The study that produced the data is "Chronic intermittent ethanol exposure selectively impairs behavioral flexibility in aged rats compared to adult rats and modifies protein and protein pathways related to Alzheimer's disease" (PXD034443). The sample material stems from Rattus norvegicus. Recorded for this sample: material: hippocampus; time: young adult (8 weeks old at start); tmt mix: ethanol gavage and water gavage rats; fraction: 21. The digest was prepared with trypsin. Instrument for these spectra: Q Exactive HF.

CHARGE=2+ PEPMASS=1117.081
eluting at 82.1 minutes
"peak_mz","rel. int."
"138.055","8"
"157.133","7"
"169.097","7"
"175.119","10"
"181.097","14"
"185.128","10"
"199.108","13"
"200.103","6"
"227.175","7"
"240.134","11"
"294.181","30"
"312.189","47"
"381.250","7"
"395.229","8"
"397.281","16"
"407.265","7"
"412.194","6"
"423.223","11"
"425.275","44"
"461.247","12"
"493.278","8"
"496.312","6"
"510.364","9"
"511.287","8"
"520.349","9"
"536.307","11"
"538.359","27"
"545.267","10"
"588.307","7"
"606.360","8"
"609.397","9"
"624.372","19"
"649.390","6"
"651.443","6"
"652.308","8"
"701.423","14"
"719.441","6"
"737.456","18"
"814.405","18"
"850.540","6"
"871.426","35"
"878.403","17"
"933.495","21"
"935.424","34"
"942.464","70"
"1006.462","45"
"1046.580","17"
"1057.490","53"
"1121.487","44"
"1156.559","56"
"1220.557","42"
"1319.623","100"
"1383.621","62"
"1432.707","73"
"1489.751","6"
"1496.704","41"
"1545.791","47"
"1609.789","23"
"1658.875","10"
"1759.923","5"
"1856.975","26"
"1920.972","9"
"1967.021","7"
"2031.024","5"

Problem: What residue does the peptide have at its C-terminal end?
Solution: Arginine [R].

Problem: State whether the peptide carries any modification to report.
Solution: Yes. Present: oxidation on M17.

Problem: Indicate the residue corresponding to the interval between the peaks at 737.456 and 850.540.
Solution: For a gap of 113.084, the match is leucine or isoleucine (L/I), with residue mass 113.084.

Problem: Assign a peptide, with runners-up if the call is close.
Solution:
1. IAQPTLLLYVDAGPETM(+15.99)TQR [99%]

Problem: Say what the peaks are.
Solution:
1319.623: y12-64
1432.707: y13-64
942.464: y9-64
1383.621: y12
1156.559: y11-64
1057.490: y10-64
1545.791: y14-64
1006.462: y9
425.275: internal PTLL
1121.487: y10
1220.557: y11
1496.704: y13
871.426: y8-64
935.424: y8
538.359: internal PTLLL
1856.975: y17-64
1609.789: y14
624.372: b6
814.405: y7-64
737.456: b7
878.403: y7
701.423: internal PTLLLY
185.128: b2
175.119: y1
1658.875: y15-64
1920.972: y17
511.287: b5
652.308: y5
606.360: b6-18
493.278: b5-18
588.307: y5-64
157.133: a2
850.540: b8
719.441: b7-18
2031.024: y18-18
1759.923: y16-64

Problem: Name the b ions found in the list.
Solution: b2, b5, b6, b7 and b8.

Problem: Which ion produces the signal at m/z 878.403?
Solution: m/z 878.403 is due to y7, that is, the last 7 residues (PETMTQR), charge 1+.